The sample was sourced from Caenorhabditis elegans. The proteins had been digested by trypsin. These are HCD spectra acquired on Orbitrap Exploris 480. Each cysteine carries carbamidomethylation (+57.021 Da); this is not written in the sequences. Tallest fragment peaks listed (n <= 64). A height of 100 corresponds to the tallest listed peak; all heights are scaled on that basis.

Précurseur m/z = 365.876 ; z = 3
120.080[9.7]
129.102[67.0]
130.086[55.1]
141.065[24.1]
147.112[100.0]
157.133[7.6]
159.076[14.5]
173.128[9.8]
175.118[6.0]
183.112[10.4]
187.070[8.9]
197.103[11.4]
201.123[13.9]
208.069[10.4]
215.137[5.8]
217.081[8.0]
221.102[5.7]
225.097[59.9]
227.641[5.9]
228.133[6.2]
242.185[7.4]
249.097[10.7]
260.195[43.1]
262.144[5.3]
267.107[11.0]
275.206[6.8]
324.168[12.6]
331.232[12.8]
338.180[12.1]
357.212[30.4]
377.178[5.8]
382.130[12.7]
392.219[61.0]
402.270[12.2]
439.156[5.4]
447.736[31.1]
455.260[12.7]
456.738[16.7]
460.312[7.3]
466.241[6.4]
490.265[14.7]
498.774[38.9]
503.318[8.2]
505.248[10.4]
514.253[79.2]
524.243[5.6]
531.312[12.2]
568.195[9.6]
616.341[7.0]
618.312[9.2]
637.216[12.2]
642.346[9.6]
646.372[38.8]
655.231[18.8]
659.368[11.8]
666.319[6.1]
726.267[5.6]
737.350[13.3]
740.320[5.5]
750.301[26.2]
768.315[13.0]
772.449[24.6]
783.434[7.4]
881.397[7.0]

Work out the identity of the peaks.
129.102 [y1-H2O], 130.086 [y1-NH3], 147.112 [y1], 242.185 [y2-H2O], 260.195 [y2], 324.168 [b3], 331.232 [y3], 338.180 [int. SHI], 402.270 [y4], 455.260 [y8^2+], 466.241 [int. SHIQ], 490.265 [y9-NH3^2+], 498.774 [y9^2+], 531.312 [y5], 642.346 [y6-NH3], 659.368 [y6], 772.449 [y7]

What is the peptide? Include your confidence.
VSHIQEAALK
Est. probability: 0.99

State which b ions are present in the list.
b3.

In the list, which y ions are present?
y1, y2, y3, y4, y5, y6, y7, y8 and y9.